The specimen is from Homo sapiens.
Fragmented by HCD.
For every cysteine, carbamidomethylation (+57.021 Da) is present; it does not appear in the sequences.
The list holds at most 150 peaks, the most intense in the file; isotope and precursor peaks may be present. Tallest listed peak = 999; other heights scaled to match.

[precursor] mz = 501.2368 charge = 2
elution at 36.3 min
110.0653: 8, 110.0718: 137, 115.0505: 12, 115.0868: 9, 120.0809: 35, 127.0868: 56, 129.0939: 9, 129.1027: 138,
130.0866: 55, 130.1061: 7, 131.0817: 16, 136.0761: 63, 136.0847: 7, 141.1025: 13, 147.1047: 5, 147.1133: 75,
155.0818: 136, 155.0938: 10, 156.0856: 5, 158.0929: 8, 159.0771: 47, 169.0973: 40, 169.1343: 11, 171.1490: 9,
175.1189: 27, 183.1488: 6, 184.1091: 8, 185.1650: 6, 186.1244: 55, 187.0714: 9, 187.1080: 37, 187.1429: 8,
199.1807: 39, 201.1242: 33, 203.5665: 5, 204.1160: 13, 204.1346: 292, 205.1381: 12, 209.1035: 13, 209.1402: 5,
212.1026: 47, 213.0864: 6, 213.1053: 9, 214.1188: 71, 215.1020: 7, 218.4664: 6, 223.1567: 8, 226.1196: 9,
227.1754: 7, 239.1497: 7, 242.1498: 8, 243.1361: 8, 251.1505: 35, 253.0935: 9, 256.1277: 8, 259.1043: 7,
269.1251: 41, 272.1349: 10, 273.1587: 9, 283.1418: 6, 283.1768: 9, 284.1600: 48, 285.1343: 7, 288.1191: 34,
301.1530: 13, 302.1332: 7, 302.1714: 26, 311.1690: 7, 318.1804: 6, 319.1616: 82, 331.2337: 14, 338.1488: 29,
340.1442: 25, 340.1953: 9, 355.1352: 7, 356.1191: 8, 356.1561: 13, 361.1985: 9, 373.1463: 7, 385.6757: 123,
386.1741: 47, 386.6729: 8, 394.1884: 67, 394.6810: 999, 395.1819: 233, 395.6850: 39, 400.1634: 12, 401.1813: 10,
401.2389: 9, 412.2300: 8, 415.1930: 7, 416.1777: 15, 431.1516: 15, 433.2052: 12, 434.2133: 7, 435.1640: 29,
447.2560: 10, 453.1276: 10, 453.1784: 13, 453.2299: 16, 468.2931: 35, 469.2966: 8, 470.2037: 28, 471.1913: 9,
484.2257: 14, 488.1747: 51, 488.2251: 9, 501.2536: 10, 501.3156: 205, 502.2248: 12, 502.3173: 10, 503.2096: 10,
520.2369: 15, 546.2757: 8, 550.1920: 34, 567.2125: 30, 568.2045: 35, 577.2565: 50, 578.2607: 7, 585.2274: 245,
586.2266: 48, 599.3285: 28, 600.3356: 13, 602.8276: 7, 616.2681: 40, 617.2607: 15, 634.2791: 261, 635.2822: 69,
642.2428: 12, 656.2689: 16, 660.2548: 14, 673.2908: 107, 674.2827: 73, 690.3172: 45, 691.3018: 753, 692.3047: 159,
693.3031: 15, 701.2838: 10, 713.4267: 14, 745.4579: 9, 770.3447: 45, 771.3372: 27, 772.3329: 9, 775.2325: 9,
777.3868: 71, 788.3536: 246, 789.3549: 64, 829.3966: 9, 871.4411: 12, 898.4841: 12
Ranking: {"GGVPGGGSNN[Deamidated]GK": 0.99}
Modified residues: deamidation on N10
Chemical formula: C39H64N14O17
Monoisotopic mass: 1000.4574 Da
Share of listed intensity explained: 66%
Taxon: Homo sapiens
Observed mass: 1000.459 Da
Order not fixed by the main ion series: none
Matched peaks: b(2) (115.0505) | internal-PG-CO (127.0868) | y(1)-H2O (129.1027) | y(1)-NH3 (130.0866) | y(1)-H2O M+1 (130.1061) | y(1) (147.1133) | internal-PG (155.0818) | internal-PG M+1 (156.0856) | a(3) (186.1244) | y(2)-NH3 (187.1080) | y(2) (204.1346) | y(2) M+1 (205.1381) | internal-PGG (212.1026) | internal-PGG M+1 (213.1053) | b(3) (214.1188) | internal-GSN (259.1043) | internal-PGGG (269.1251) | a(4) (283.1768) | y(3)-H2O (301.1530) | y(3)-NH3 (302.1332) | b(4) (311.1690) | y(3) (319.1616) | internal-PGGGS (356.1561) | y(9)-H2O(2+) (385.6757) | y(9)-H2O(2+) M+1 (386.1741) | y(9)-H2O(2+) M+2 (386.6729) | y(9)(2+) (394.6810) | y(9)(2+) M+1 (395.1819) | y(9)(2+) M+2 (395.6850) | y(4)-H2O (415.1930) | y(4)-NH3 (416.1777) | y(4) (433.2052) | internal-PGGGSN (470.2037) | y(5)-NH3 (503.2096) | y(5) (520.2369) | y(6) (577.2565) | y(6) M+1 (578.2607) | y(7)-H2O (616.2681) | y(7) (634.2791) | y(7) M+1 (635.2822) | y(8)-H2O (673.2908) | y(8) (691.3018) | y(8) M+1 (692.3047) | y(8) M+2 (693.3031) | y(9)-H2O (770.3447) | y(9) (788.3536) | y(9) M+1 (789.3549)
Likely co-fragmented peptide: TGEIMHALK, 2+, precursor 500.27. Ions: b(2) (159.0771) | b(3) (288.1191) | y(3) (331.2337) | y(4) (468.2931) | y(8) (898.4841)